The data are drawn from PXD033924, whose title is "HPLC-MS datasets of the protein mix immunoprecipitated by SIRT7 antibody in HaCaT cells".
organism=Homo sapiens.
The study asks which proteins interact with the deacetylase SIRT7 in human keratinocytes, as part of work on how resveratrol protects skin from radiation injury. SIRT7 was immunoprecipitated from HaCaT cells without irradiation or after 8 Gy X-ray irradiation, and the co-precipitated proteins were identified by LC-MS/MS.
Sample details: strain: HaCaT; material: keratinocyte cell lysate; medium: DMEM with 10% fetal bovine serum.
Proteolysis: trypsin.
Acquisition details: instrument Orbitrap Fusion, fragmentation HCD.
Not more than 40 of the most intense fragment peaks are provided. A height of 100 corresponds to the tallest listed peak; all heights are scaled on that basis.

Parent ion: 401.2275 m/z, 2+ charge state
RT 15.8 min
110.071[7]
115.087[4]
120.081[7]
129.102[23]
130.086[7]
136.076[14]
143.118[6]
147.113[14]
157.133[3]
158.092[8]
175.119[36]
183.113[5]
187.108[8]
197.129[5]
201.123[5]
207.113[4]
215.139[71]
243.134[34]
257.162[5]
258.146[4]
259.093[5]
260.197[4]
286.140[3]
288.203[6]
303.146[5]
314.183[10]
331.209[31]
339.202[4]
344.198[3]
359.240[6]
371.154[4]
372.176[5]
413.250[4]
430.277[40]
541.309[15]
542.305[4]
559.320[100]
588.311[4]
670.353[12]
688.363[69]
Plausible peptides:
#1 LEEAALR: 99%
Chemical formula: C34H60N10O12
Error: +1.5 ppm
Intensity explained: 68%
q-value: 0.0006
Assignments: 175.12 y1 +R; 288.20 y2 +L; 359.24 y3 +A; 430.28 y4 +A; 559.32 y5 +E; 688.36 y6 +E; 243.13 b2 +LE; 372.18 b3 +E; 158.09 y1-NH3; 413.25 y4-NH3; 541.31 y5-H2O; 670.35 y6-H2O; 215.14 a2; 259.09 int EE